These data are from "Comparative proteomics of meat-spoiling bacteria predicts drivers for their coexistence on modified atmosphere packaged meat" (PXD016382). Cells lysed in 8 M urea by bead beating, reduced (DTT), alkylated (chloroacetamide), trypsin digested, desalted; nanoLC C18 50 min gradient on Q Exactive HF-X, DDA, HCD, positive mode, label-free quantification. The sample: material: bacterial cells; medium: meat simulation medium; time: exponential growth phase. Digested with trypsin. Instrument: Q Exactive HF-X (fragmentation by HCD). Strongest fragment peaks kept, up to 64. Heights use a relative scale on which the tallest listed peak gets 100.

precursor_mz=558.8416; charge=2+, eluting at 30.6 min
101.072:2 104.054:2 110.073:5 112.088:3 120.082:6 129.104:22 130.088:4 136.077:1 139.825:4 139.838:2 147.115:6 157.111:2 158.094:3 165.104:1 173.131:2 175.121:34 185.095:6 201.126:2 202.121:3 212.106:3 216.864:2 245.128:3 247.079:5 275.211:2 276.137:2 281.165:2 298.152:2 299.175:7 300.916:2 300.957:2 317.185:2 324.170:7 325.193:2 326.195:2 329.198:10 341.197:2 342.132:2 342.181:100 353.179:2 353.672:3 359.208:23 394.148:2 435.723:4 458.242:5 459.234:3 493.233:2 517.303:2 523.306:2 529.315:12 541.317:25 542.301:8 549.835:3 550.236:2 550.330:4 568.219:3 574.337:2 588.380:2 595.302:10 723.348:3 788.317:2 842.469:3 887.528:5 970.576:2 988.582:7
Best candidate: KTALDEALKK, probability 0.90
Chemical formula: C49H89N13O16
Intensity explained: 14%
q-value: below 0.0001
Observed mass: 1115.669 Da
Residues the ladder does not order: A3-D5, E6-L8
What each peak is:
| m/z | ion |
|---|---|
| 147.115 | y1 |
| 275.211 | y2 |
| 588.380 | y5 |
| 887.528 | y8 |
| 988.582 | y9 |
| 842.469 | b8 |
| 970.576 | b9 |
| 129.104 | y1-H2O |
| 130.088 | y1-NH3 |
| 549.835 | parent-H2O++ |
| 550.330 | parent-NH3++ |
Likely co-fragmented peptide: MDFQHEPGR, 2+, precursor 558.76. Ions: y1 175.121, b2 247.079, y3 329.198, b3 394.148, y4 458.242, y5 595.302, b6 788.317